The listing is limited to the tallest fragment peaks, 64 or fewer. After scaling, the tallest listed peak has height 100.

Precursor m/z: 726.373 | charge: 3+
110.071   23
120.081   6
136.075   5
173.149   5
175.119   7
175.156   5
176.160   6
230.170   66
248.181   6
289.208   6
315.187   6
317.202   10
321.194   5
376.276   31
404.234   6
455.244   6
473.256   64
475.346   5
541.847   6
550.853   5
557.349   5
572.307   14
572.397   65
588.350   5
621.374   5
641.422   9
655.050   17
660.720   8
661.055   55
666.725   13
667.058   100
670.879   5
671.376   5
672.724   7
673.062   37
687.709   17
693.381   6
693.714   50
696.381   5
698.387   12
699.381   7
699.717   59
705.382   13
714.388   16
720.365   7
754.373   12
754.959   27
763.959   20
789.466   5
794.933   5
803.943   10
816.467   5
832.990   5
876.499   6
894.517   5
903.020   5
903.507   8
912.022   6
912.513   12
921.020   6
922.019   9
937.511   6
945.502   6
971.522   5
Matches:
#1 [TMT6plex]-SSS[Phospho]PVTELTARS[Phospho]PVK[TMT6plex] (0.80)
#2 [TMT6plex]-SSS[Phospho]PVT[Phospho]ELTARSPVK[TMT6plex] (0.10)
These differ only in where the modification sits.
Protein match: Serine/arginine repetitive matrix 2 (Srrm2, A0A8I6A2Y2)
Residues: 1068-1082
Peak assignments for the first candidate: 376.276 y1, 475.346 y2, 572.397 y3, 803.943 y12++, 317.202 b1, 404.234 b2, 641.422 y4-H3PO4, 541.847 y8-H3PO4++, 754.959 y12-H3PO4++, 794.933 y12-H2O++, 473.256 b3-H3PO4, 670.879 b11-H3PO4++, 754.373 b12-H3PO4++, 289.208 a1, 693.714 parent-H3PO4+++, 720.365 parent-H2O+++, 230.170 whole tag, 671.376 b11-H3PO4++ iso1

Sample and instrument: The biological source of the sample is Rattus norvegicus. The sample: strain: INS-1E; material: cell lysate; medium: Krebs-Ringer bicarbonate HEPES buffer; extract: TiO2 phosphopeptide-enriched; multiplexed conditions: high glucose 16.7 mM and low glucose 2.5 mM at 5, 30 and 60 min. The digest was prepared with trypsin. Which instrument? LTQ Orbitrap Elite.